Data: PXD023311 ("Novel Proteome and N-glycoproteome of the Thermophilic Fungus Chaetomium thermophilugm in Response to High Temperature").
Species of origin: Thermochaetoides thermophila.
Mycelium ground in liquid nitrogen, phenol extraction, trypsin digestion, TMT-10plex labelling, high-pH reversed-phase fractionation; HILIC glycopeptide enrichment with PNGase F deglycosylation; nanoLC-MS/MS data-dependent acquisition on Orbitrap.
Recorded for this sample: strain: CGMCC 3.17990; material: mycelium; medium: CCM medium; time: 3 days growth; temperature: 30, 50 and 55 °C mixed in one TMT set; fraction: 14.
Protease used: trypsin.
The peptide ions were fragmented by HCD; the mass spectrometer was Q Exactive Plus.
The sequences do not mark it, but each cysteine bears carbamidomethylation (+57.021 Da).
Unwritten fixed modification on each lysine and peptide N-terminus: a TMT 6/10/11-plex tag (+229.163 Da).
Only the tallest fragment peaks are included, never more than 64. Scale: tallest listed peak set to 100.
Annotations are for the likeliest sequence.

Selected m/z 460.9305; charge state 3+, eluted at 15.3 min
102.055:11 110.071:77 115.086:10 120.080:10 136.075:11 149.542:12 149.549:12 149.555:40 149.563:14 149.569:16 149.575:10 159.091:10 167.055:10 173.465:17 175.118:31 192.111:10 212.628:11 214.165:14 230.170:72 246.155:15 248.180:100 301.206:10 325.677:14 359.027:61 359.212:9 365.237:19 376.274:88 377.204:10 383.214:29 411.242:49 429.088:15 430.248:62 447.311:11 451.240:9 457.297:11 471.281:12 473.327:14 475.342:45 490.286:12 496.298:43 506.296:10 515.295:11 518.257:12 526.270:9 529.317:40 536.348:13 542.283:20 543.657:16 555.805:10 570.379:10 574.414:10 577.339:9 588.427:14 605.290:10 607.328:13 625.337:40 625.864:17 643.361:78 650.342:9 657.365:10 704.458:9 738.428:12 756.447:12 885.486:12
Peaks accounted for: 102.055 = imm(E) | 110.071 = imm(H) | 175.118 = y1 | 192.111 = y3^2 | 230.170 = tag ion | 246.155 = y2 | 301.206 = b1 | 383.214 = y3 | 430.248 = b2 | 496.298 = y4 | 529.317 = b3 | 607.328 = y5-18 | 625.337 = y5 | 643.361 = b4 | 738.428 = y6 | 756.447 = b5 | 885.486 = b6
Best hit: AQ(+0.98)VNLELHAR, 99%
Mods: deamidation on Q2
Theoretical neutral mass: 1379.7724 Da
Precursor error: -2.0 ppm
Explained intensity: 39%
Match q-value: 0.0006
Taxon: Chaetomium thermophilum
Observed mass: 1379.770 Da